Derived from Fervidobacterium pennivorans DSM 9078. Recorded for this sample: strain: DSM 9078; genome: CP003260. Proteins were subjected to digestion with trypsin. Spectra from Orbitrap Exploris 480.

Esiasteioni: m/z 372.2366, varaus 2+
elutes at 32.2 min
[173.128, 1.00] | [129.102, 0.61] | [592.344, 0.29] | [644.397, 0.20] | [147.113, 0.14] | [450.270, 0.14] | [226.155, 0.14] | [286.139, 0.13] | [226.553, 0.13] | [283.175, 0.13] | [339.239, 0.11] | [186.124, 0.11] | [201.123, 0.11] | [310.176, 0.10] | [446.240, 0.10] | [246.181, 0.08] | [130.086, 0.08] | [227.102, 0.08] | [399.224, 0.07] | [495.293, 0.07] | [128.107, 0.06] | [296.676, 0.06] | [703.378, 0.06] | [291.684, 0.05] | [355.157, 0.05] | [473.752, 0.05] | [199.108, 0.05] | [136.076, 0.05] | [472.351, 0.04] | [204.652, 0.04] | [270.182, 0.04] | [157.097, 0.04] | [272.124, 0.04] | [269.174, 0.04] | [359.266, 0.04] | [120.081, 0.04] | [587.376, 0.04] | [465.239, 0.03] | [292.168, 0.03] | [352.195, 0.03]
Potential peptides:
- VGDIIVK (confident, 99%)
PTMs: none
Molecular formula: C34H62N8O10
Calculated monoisotopic mass: 742.4589 Da
Precursor error: -0.3 ppm
Explained intensity: 32%
Protein match: Pyruvate, phosphate dikinase (Ferpe_0884, H9UBV4)
Measured neutral mass: 742.459 Da
Stretches of unproven order: none
Identified fragments:
129.10 a2
130.09 y1-NH3
147.11 y1
157.10 b2
246.18 y2
272.12 b3
286.14 GDI internal
359.27 y3
399.22 GDII internal
472.35 y4
587.38 y5
644.40 y6